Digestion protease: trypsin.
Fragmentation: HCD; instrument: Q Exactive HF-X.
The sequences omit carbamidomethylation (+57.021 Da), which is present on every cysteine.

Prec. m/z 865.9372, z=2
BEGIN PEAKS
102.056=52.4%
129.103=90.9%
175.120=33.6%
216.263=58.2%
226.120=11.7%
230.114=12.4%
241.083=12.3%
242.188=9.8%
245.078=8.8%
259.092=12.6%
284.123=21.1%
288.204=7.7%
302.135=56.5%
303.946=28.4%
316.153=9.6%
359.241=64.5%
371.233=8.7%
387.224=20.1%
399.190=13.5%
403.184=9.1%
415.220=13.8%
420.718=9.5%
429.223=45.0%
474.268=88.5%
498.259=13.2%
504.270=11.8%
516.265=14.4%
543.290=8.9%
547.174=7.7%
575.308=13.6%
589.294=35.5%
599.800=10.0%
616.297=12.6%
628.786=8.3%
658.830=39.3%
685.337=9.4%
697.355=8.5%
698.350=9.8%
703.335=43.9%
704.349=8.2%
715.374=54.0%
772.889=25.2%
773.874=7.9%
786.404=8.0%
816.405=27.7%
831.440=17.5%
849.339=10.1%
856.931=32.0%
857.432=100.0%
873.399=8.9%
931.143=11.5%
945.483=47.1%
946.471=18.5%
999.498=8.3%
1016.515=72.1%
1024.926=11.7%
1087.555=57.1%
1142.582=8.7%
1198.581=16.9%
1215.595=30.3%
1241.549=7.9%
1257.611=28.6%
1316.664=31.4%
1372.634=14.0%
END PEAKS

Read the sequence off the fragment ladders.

The precursor, m/z 865.9372 with charge state 2+, has neutral mass 1729.860 Da.

The y-ion series, read from the C-terminus, with a start of 19.018 (water plus a proton):
y1 175.120: +156.102 = R
y2 288.204: +113.084 = L/I
y3 359.241: +71.037 = A
y4 474.268: +115.027 = D
y5 589.294: +115.026 = tentatively D
y6 703.335: +114.041 = N
y7 831.440: +128.105 = K
y8 945.483: +114.043 = N
y9 1016.515: +71.032 = A
y10 1087.555: +71.040 = A
y11 1215.595: +128.040 = Q
From the final y ion to the full peptide (MH+): 515.27 = a gap, left open

From the N-terminus, the b series, with one proton (1.007) as its origin:
b? 302.135: +301.128 = a gap, left open
b? 415.220: +113.085 = L/I
b? 516.265: +101.045 = T
b? 715.374: +199.109 = a gap that fits A + Q (order open)
b? 786.404: +71.030 = A
b? 1142.582: +356.178 = a gap, left open
b? 1257.611: +115.029 = tentatively D
b? 1372.634: +115.023 = D
Delta mass, final b ion to full peptide (MH+ minus water): 340.22 = a gap, left open

Together the steps give <301.128>LTQAANKN<115.029>DALR, with each open stretch written as its mass. I and L are not distinguished.

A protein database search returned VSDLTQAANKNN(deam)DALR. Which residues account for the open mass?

The gap of 301.128 is VSD, calculated 301.127.
The gap of 115.029 is N(deam), calculated 115.027.
Its calculated mass is 1729.859 Da, and the precursor gives 1729.860.

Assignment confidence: very high, 99%
Fragment matches: {"175.120": "y1", "230.114": "internal TQ", "284.123": "b3-H2O", "288.204": "y2", "302.135": "b3", "316.153": "internal SDL", "359.241": "y3", "387.224": "a4", "415.220": "b4", "474.268": "y4", "498.259": "b5-H2O", "516.265": "b5", "589.294": "y5", "599.800": "y11-NH3^2", "658.830": "y12^2", "685.337": "y6-H2O", "697.355": "b7-H2O", "703.335": "y6", "715.374": "b7", "772.889": "y14^2", "786.404": "b8", "816.405": "y15^2", "831.440": "y7", "856.931": "parent-H2O^2", "857.432": "parent-NH3^2", "945.483": "y8", "999.498": "y9-NH3", "1016.515": "y9", "1087.555": "y10", "1142.582": "b11", "1198.581": "y11-NH3", "1215.595": "y11", "1257.611": "b12", "1316.664": "y12", "1372.634": "b13"}